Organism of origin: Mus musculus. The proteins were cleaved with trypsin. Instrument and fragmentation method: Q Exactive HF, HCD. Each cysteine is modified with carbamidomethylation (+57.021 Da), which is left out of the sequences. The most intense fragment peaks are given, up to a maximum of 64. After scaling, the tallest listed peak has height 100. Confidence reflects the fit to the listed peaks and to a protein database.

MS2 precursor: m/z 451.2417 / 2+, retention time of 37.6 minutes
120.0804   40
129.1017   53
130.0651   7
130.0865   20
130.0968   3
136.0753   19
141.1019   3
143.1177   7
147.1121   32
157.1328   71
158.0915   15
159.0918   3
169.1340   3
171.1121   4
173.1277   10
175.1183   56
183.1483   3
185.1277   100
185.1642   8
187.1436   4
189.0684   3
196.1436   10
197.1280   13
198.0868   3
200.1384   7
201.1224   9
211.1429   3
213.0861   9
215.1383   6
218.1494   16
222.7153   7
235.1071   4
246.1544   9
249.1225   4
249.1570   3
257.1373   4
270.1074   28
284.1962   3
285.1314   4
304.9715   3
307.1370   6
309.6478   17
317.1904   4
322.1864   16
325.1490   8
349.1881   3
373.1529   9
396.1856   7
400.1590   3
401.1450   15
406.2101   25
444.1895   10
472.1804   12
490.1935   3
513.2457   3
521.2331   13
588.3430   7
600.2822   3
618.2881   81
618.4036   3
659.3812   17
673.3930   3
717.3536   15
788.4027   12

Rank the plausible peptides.
* LAVPDGMAK (0.99)

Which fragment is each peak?
147.1121: y1
218.1494: y2
349.1881: y3
406.2101: y4
521.2331: y5
618.2881: y6
309.6478: y6++
717.3536: y7
788.4027: y8
185.1277: b2
284.1962: b3
129.1017: y1-H2O
130.0865: y1-NH3
200.1384: y2-H2O
201.1224: y2-NH3
600.2822: y6-H2O
157.1328: a2
143.1177: int(AV-CO)
169.1340: int(VP-CO)
171.1121: int(AV)
189.0684: int(GM)
197.1280: int(VP)
213.0861: int(PD)
270.1074: int(PDG)
401.1450: int(PDGM)
472.1804: int(PDGMA)

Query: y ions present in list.
y1, y2, y3, y4, y5, y6, y7 and y8.

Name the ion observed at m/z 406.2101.
m/z 406.2101 represents y4, namely the last 4 residues (GMAK), charge 1+.